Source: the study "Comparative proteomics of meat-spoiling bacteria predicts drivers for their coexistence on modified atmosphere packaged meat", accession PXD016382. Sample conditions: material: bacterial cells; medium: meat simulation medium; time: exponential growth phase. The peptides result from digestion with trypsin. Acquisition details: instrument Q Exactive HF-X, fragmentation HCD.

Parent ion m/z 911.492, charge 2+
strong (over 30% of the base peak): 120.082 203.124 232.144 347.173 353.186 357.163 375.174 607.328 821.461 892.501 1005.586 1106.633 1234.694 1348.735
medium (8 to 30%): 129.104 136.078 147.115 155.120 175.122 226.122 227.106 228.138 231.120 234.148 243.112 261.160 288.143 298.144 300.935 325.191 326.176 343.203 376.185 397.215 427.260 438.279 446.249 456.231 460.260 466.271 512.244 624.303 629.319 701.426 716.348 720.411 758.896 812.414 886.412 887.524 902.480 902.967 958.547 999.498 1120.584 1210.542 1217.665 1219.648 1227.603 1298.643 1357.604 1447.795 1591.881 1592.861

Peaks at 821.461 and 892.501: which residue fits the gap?
The spacing comes out at 71.040. That corresponds to alanine (A), residue mass 71.037.

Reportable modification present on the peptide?
No, none to report.

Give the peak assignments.
y1 +R (175.12), y2 +G (232.14), y3 +D (347.17), y4 +L (460.26), y5 +F (607.33), y6 +I (720.41), y7 +T (821.46), y8 +A (892.50), y9 +I (1005.59), y10 +T (1106.63), y11 +Q (1234.69), y12 +N (1348.74), y13 +V (1447.80), y15 +GS (1591.88), b2 +VM (231.12), b3 +G (288.14), b4 +S (375.17), b7 +VNQ (716.35), y11-NH3 (1217.67), b4-H2O (357.16), b5-H2O (456.23), a2 (203.12), prec-H2O 2+ (902.48), prec-NH3 2+ (902.97), internal-NQ (243.11), internal-QTI-H2O (325.19), internal-QTI (343.20), imm F (120.08)

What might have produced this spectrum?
{"VMGSVNQTIATIFLDGR": "high, 99%"}

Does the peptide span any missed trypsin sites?
No missed cleavages.

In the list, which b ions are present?
b2, b3, b4 and b7.

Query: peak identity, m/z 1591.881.
The ion y15 gives the peak at m/z 1591.881; it corresponds to the last 15 residues (GSVNQTIATIFLDGR), charge 1+.

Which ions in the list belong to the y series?
y1, y2, y3, y4, y5, y6, y7, y8, y9, y10, y11, y12, y13 and y15.